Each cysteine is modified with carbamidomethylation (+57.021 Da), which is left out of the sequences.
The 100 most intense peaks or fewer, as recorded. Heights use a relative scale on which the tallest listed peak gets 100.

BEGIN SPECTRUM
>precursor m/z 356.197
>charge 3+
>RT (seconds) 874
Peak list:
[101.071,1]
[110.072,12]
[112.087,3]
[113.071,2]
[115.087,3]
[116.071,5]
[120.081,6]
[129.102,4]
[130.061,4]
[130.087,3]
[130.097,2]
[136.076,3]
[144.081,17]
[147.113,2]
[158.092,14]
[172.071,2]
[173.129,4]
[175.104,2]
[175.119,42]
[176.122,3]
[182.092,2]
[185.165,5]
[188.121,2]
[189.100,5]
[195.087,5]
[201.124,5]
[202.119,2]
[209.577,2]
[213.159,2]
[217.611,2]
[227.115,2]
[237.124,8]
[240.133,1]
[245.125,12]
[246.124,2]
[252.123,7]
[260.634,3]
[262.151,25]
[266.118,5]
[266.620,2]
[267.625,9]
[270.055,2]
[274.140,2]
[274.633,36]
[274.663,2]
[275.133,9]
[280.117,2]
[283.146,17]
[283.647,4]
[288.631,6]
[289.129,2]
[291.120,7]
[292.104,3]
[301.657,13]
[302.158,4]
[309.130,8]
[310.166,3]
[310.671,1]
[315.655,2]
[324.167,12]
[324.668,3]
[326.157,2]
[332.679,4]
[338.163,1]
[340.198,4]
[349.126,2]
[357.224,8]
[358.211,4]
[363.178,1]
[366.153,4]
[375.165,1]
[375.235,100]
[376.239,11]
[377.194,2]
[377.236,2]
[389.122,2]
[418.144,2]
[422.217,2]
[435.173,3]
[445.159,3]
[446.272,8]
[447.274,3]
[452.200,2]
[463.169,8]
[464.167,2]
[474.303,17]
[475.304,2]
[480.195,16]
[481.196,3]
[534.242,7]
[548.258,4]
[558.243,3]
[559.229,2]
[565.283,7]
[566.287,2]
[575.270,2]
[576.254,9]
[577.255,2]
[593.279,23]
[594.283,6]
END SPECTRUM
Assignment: GNHGNLVLSR (99%)
Mods: none | Elemental formula: C44H75N17O14 | Intensity explained: 59% | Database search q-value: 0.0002 | Source protein: Olfactomedin-4 (si:ch211-194m7.8, A0A1S3KM81) | Organism: Salmo salar | Residues the ladder does not order: G1-N2
Annotation: 110.07 = immonium H, 112.09 = immonium R-17, 158.09 = y1-17, 172.07 = b2, 173.13 = internal LS-28, 175.12 = y1, 176.12 = y1 M+1, 185.17 = internal LV-28, 188.12 = y3^2+, 195.09 = internal HG, 201.12 = internal LS, 213.16 = internal LV, 245.13 = y2-17, 262.15 = y2, 288.63 = b6-17^2+, 291.12 = b3-18, 292.10 = b3-17, 309.13 = b3, 338.16 = b7-17^2+, 349.13 = b4-17, 357.22 = y3-18, 358.21 = y3-17, 366.15 = b4, 375.24 = y3, 376.24 = y3 M+1, 422.22 = internal HGNL, 452.20 = a5, 463.17 = b5-17, 474.30 = y4, 475.30 = y4 M+1, 480.20 = b5, 481.20 = b5 M+1, 565.28 = a6, 566.29 = a6 M+1, 575.27 = b6-18, 576.25 = b6-17, 577.26 = b6-17 M+1, 593.28 = b6, 594.28 = b6 M+1

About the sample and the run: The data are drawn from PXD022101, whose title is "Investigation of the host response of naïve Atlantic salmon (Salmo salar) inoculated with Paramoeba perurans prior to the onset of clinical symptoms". Sample from Salmo salar. Naive Atlantic salmon were challenged with the amoeba Paramoeba perurans, the cause of amoebic gill disease, and gill and serum were sampled from unchallenged controls and at 2, 3, 4, 7, 9, 11 and 14 days post-inoculation (four fish per timepoint). Label-free proteomics compared each timepoint with naive controls to characterise the early host immune response. This deposit holds serum runs only. Sample conditions: material: blood serum. Digestion protease: trypsin. MS/MS on Q Exactive, fragmentation by HCD.